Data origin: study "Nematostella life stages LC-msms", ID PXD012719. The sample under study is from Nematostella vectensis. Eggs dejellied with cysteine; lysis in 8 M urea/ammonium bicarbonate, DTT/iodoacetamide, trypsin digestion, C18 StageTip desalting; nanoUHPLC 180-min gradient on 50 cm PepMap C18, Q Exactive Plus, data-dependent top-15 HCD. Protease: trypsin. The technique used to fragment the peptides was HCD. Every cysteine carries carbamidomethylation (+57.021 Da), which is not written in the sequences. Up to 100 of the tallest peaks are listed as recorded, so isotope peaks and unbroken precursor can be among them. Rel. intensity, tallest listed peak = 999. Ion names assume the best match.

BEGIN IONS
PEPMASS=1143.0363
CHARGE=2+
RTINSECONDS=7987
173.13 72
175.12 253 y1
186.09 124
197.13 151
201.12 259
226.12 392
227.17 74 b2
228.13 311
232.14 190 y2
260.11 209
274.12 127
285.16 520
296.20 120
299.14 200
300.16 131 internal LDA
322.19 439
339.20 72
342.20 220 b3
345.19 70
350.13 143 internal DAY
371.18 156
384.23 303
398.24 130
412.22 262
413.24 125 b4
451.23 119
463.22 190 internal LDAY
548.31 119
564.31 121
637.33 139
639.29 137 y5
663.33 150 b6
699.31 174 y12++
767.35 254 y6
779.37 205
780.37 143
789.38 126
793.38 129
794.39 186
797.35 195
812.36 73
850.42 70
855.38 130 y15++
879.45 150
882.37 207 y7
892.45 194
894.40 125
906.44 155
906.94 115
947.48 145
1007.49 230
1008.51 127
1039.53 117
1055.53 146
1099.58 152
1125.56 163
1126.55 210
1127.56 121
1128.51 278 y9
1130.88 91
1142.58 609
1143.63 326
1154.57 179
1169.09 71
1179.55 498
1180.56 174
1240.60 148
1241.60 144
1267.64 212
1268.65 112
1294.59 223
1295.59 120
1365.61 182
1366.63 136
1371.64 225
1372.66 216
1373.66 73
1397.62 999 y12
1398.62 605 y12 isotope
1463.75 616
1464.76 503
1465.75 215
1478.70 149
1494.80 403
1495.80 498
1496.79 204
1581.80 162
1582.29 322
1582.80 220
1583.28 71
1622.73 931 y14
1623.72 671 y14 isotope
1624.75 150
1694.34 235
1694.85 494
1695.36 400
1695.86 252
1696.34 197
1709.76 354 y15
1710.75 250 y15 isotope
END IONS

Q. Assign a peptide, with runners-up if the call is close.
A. LLDAYSPQPGDFVDQFMEGR 0.99

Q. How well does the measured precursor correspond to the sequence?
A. By calculation the m/z is 1143.0308, which means an error of +4.8 ppm.

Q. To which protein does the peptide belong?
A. Nuclear pore complex protein Nup205 (NEMVEDRAFT_v1g137206, A7SXW2), residues 758 to 777.

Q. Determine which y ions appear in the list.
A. y1, y2, y5, y6, y7, y9, y12, y14 and y15.

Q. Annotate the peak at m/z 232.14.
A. The signal at m/z 232.14 corresponds to y2, namely the last 2 residues (GR), charge 1+.